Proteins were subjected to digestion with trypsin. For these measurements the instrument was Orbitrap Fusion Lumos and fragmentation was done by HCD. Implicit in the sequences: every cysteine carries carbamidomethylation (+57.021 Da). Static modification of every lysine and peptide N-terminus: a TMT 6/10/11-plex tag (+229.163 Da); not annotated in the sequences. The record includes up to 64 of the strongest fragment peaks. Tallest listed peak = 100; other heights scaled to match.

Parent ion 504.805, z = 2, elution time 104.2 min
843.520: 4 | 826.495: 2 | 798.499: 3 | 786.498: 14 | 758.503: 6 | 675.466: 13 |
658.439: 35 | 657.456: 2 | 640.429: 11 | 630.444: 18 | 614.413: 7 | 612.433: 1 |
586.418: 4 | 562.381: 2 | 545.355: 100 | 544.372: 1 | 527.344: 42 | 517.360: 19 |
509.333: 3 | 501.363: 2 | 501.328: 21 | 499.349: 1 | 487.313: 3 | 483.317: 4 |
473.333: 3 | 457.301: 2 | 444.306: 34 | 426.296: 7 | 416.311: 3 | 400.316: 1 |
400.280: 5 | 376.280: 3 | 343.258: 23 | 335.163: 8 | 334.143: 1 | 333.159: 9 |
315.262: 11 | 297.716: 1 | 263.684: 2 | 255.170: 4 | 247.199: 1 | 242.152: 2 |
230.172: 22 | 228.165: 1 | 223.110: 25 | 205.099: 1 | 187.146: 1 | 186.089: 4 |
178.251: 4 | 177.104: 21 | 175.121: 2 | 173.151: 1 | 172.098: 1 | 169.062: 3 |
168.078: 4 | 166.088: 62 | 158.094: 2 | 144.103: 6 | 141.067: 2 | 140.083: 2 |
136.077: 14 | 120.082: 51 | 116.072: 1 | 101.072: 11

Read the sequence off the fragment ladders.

Converting the precursor at m/z 504.805 (2+) to neutral mass gives 1007.595 Da.

b series, reading in from the N-terminus, initial value a proton (1.007):
b1 343.258: +342.251 = L/I with the terminal +229.16
b2 444.306: +101.048 = T
b3 545.355: +101.049 = T
b4 658.439: +113.084 = L/I
b5 786.498: +128.059 = Q
b6 843.520: +57.022 = G
MH+ less water exceeds the last b ion by 147.07, corresponding to F

matched_peptide = LTTLQGF; calculated_mass = 1007.585 Da. The steps do not tell L from I, so the letters chosen there are not shown by the ladders.

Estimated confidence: 0.99
Annotated peaks: {"166.088": "y1+", "223.110": "y2+", "343.258": "b1+", "444.306": "b2+", "545.355": "b3+", "658.439": "b4+", "786.498": "b5+", "843.520": "b6+", "205.099": "y2-H2O+", "333.159": "y3-H2O+", "334.143": "y3-NH3+", "426.296": "b2-H2O+", "527.344": "b3-H2O+", "640.429": "b4-H2O+", "826.495": "b6-NH3+", "315.262": "a1+", "416.311": "a2+", "517.360": "a3+", "630.444": "a4+", "758.503": "a5+", "158.094": "internal QG-CO", "186.089": "internal QG", "242.152": "internal LQ", "101.072": "imm. Q", "120.082": "imm. F", "230.172": "intact tag"}